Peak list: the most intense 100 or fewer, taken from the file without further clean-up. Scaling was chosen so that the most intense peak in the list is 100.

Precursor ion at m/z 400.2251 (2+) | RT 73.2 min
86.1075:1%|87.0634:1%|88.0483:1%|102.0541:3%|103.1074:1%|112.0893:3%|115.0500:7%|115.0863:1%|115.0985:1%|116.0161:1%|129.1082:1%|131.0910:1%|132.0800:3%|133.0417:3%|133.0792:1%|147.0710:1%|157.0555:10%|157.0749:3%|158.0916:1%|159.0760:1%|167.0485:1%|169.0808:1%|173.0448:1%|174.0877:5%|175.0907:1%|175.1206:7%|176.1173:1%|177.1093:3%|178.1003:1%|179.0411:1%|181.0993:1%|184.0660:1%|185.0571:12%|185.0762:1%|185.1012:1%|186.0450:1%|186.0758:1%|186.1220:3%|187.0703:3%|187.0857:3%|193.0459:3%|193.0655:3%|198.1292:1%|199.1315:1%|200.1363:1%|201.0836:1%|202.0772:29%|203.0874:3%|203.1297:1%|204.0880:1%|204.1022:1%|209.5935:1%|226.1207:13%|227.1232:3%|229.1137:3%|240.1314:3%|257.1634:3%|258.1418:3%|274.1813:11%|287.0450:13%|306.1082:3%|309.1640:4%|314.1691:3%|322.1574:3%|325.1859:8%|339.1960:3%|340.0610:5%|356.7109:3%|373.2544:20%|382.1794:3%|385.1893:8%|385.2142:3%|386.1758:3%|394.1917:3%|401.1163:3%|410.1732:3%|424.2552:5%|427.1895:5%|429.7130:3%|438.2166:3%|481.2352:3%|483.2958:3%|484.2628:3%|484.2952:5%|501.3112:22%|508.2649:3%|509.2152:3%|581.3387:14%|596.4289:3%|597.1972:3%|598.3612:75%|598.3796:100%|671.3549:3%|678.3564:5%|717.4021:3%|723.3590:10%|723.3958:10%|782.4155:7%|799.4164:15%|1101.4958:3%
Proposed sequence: SNPQVVR
Certainty: high
Bonds covered: 6 of 6
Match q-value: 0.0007
Residues the ladder does not order: none
Fragment assignments: [(112.0893, "imm(R-NH3)"), (158.0916, "y1-NH3"), (174.0877, "a2"), (175.0907, "a2 iso1"), (175.1206, "y1"), (184.0660, "b2-H2O"), (185.0571, "b2-NH3"), (202.0772, "b2"), (257.1634, "y2-NH3"), (274.1813, "y2"), (325.1859, "int PQV"), (356.7109, "y6++"), (373.2544, "y3"), (410.1732, "b4-NH3"), (424.2552, "int PQVV"), (427.1895, "b4"), (483.2958, "y4-H2O"), (484.2952, "y4-NH3"), (501.3112, "y4"), (508.2649, "b5-H2O"), (509.2152, "b5-NH3"), (581.3387, "y5-NH3"), (598.3612, "y5")]

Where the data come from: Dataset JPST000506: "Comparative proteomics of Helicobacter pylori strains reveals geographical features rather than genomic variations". Proteins were digested with trypsin.